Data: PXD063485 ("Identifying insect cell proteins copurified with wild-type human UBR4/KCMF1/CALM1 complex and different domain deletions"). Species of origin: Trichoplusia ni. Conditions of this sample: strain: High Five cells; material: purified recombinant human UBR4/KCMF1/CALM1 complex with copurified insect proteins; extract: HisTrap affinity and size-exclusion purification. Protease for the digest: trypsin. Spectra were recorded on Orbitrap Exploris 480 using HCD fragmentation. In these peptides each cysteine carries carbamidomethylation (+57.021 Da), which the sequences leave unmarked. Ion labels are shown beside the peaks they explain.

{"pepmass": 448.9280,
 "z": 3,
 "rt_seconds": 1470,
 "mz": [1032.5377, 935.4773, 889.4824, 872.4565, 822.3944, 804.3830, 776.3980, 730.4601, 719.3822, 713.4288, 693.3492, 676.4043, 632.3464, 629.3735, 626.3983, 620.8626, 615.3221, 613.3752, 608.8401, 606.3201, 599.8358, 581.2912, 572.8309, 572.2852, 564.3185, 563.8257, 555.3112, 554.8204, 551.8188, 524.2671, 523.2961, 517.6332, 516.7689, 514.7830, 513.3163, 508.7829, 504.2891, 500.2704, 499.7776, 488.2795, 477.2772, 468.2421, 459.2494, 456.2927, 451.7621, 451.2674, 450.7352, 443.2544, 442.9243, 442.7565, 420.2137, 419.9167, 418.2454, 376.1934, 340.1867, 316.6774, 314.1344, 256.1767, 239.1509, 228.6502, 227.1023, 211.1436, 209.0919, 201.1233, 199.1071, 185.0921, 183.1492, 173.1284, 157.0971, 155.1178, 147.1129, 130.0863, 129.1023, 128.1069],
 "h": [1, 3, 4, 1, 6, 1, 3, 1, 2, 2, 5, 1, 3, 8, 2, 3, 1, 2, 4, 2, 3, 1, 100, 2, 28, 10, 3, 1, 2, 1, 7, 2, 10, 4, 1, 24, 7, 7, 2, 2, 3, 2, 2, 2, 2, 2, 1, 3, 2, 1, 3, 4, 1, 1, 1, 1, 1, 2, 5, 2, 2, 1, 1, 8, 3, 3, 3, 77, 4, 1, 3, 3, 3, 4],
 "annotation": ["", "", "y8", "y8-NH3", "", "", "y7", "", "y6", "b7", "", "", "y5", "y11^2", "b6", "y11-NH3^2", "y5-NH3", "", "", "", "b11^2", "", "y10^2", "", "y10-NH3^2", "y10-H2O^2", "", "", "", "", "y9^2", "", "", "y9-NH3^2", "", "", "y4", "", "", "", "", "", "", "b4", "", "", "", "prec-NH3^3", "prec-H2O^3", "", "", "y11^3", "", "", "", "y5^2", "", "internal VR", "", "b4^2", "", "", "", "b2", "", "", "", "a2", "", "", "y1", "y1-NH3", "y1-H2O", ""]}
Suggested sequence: SIVRIGSQSRNK - 0.99
PTMs: none
Elemental formula: C55H101N21O18
Intensity explained: 69%
Protein match: NFX1-type zinc finger-containing protein 1-like (LOC113498514, A0A7E5W1E6)
Position in protein: 620-631
Protein's organism: Trichoplusia ni
Measured neutral mass: 1343.762 Da
Stretches of unproven order: S9-N11